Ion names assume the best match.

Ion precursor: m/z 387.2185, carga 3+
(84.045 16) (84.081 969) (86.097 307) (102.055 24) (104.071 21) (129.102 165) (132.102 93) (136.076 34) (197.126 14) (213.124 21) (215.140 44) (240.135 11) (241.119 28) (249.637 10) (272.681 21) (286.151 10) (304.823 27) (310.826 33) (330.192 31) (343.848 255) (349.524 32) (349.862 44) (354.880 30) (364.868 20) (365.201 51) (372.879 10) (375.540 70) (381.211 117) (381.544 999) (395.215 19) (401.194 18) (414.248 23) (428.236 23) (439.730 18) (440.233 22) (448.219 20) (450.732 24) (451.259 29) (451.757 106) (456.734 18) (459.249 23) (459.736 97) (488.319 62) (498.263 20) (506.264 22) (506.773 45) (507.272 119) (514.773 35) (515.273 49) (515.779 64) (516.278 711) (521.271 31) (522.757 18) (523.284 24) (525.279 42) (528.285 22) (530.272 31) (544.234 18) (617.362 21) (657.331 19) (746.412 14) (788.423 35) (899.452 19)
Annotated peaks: y1 +L (132.102), y4 +TRV (488.319), y5 +E (617.362), y6 +E (746.412), y7^2+ +R (451.757), y8^2+ +E (516.278), b3 +KER (414.248), b8^2+ (514.773), y8-18^2+ (507.272), b2-18 (240.135), b2-17 (241.119), b4-18 (525.279), b7-17^2+ (456.734), b8-17^2+ (506.264), p-17^3+ (381.544), int. ER (286.151), int. EREE (544.234), imm E-18 (84.045), imm K-17 (84.081), imm L/I (86.097), imm E (102.055)
Candidate peptides:
* KEREETRVL (99%)
Modified residues: none
Theoretical neutral mass: 1158.6357 Da
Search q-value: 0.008
Protein: Methionine synthase (MTR, Q99707)
Position in protein: 753-761
Organism: Homo sapiens
Residues the ladder does not order: T6-V8

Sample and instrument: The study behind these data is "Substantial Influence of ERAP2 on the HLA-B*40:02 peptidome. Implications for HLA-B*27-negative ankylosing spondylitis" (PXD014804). The sample is from Homo sapiens. Sample details: strain: HMy2.C1R transfected with HLA-B*40:02; material: B lymphoblastoid cells; extract: HLA class I-bound peptides (W6/32 immunoaffinity, acid elution). No protease was added before measurement. The peptide ions were fragmented by HCD; the mass spectrometer was Q Exactive.